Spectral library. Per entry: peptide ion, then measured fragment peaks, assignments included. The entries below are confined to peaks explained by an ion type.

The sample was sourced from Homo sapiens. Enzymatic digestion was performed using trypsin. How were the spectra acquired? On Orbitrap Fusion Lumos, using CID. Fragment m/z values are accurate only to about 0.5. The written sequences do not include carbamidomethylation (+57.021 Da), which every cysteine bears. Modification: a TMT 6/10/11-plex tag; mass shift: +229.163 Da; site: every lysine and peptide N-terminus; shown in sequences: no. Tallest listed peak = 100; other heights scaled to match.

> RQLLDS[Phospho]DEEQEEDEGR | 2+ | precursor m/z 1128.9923
361.16 [9%] "y3"
386.14 [5%] "b1"
514.22 [3%] "b2"
627.28 [4%] "b3"
838.31 [7%] "b5-NH3"
844.17 [10%] "y7-H2O"
855.36 [100%] "b5"
856.36 [8%] "b5 M+1"
862.26 [7%] "y7"
924.51 [6%] "b6-H3PO4"
973.27 [12%] "y8-H2O"
991.35 [8%] "y8"
992.53 [5%] "y8 M+1"
1039.35 [19%] "b7-H3PO4"
1120.44 [23%] "y9 or b7-NH3"
1168.49 [4%] "b8-H3PO4"
1235.35 [5%] "y10"
1297.58 [5%] "b9-H3PO4"
1298.67 [3%] "b9-H3PO4 M+1"
1304.35 [70%] "y11-H3PO4"
1402.39 [20%] "y11"
1403.30 [5%] "y11 M+1"
1517.53 [3%] "y12"
1554.66 [3%] "b11-H3PO4"
1683.76 [5%] "b12-H3PO4"
1781.70 [3%] "b12"
1798.76 [22%] "b13-H3PO4"
1896.95 [7%] "b13"
1927.64 [4%] "b14-H3PO4"
Confidence: very high

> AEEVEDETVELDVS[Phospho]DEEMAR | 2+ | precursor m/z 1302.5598
506.17 [10%] "y4"
559.23 [24%] "b3"
560.28 [10%] "b3 M+1"
635.19 [47%] "y5"
636.20 [22%] "y5 M+1"
658.15 [21%] "b4"
750.25 [13%] "y6"
787.25 [16%] "b5"
788.29 [9%] "b5 M+1"
819.15 [24%] "y7-H3PO4"
902.22 [85%] "b6"
903.24 [44%] "b6 M+1"
918.19 [100%] "y8-H3PO4"
1016.11 [11%] "y8"
1031.23 [19%] "b7"
1033.31 [38%] "y9-H3PO4"
1034.27 [15%] "y9-H3PO4 M+1"
1132.39 [27%] "b8"
1133.47 [13%] "b8 M+1"
1146.30 [18%] "y10-H3PO4"
1213.35 [27%] "b9-H2O"
1214.28 [21%] "b9-H2O M+1"
1231.44 [30%] "b9"
1275.49 [27%] "y11-H3PO4"
1355.38 [10%] "y11-H2O"
1360.66 [31%] "b10"
1373.32 [10%] "y11"
1374.48 [19%] "y12-H3PO4"
1375.64 [14%] "y12-H3PO4 M+1"
1473.69 [25%] "b11"
1570.75 [10%] "b12-H2O"
1588.74 [87%] "b12"
1589.78 [100%] "b12 M+1"
1604.64 [43%] "y14-H3PO4"
1687.71 [11%] "b13"
1702.65 [9%] "y14"
1719.70 [11%] "y15-H3PO4"
1854.65 [11%] "b14"
1947.81 [9%] "y17-H3PO4"
1948.85 [11%] "y17-H3PO4 M+1"
Confidence: very high

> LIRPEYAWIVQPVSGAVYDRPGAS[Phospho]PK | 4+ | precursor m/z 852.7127
376.34 [3%] "y1"
462.47 [9%] "y7-H3PO4++"
473.34 [24%] "y2"
474.40 [5%] "y2 M+1"
629.95 [20%] "b8++"
640.30 [3%] "y3"
686.29 [28%] "b9++ or y11-H3PO4++"
735.80 [27%] "b10++ or y11++"
758.42 [17%] "y13-H3PO4++"
800.08 [100%] "b11++"
807.79 [8%] "y13++"
856.58 [51%] "y15-H3PO4++ or y14++"
865.43 [4%] "y6"
905.51 [34%] "y15++"
941.56 [8%] "b14++"
946.61 [68%] "b24-H3PO4+++"
1019.13 [3%] "y17++"
1194.31 [8%] "b19++"
1470.80 [5%] "b10"
1471.96 [4%] "b10 M+1"
1598.90 [7%] "b11"
1599.92 [3%] "b11 M+1"
Confidence: very high

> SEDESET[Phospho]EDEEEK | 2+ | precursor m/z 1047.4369
376.25 [12%] "y1"
446.14 [6%] "b2"
505.23 [9%] "y2"
561.15 [46%] "b3"
616.28 [4%] "y3-H2O"
634.30 [8%] "y3"
690.15 [18%] "b4"
745.22 [11%] "y4-H2O"
763.33 [40%] "y4"
861.32 [7%] "y5-NH3"
878.39 [22%] "y5"
888.24 [4%] "b6-H2O"
906.21 [17%] "b6"
989.41 [100%] "b7-H3PO4"
1007.40 [48%] "y6"
1008.45 [14%] "y6 M+1"
1038.32 [18%] "p-H2O++"
1090.34 [15%] "y7-H3PO4"
1118.37 [12%] "b8-H3PO4"
1233.58 [36%] "b9-H3PO4"
1306.41 [13%] "y9-H3PO4"
1404.39 [6%] "y9"
1435.62 [26%] "y10-H3PO4"
1460.49 [6%] "b10"
1491.58 [12%] "b11-H3PO4"
1533.56 [4%] "y10"
1589.50 [5%] "b11"
1648.60 [3%] "y11"
1718.43 [4%] "b12"
Confidence: very high